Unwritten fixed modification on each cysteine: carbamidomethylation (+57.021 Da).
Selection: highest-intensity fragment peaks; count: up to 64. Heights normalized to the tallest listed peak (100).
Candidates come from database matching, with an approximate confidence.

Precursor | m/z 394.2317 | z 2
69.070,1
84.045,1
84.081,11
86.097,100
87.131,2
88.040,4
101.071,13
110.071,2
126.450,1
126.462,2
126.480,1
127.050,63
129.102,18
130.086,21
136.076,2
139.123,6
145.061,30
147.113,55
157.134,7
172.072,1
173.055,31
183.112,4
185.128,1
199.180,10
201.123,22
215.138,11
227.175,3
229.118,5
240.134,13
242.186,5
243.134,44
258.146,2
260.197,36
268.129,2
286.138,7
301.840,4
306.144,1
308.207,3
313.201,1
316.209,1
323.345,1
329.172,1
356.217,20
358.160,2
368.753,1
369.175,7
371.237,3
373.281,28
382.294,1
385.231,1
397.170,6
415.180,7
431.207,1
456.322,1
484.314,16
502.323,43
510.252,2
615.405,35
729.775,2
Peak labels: 147.113 is y1 +K | 260.197 is y2 +I | 373.281 is y3 +I | 502.323 is y4 +E | 615.405 is y5 +L | 308.207 is y5²⁺ | 173.055 is b2 +GD | 286.138 is b3 +L | 415.180 is b4 +E | 129.102 is y1-H2O | 130.086 is y1-NH3 | 242.186 is y2-H2O | 484.314 is y4-H2O | 268.129 is b3-H2O | 397.170 is b4-H2O | 510.252 is b5-H2O | 145.061 is a2 | 258.146 is a3 | 199.180 is internal II-CO | 201.123 is internal DL-CO | 215.138 is internal LE-CO | 227.175 is internal II | 229.118 is internal DL | 243.134 is internal LE | 356.217 is internal LEI | 358.160 is internal DLE | 84.045 is immonium E-H2O | 84.081 is immonium K-NH3 | 86.097 is immonium L/I | 88.040 is immonium D
Shortlist:
1) GDLEIIK [99%]
PTMs: none | Monoisotopic mass: 786.4487 Da | Intensity explained: 80% | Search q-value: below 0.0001 | From protein: Ankyrin repeat protein (SMACR_04900, A0A8S8ZRJ0) | Measured neutral mass: 786.449 Da | Residues the ladder does not order: G1-D2

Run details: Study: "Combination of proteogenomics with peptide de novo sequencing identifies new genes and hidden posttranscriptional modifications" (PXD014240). The origin of the sample is Sordaria macrospora. The protein sample was treated with trypsin for digestion.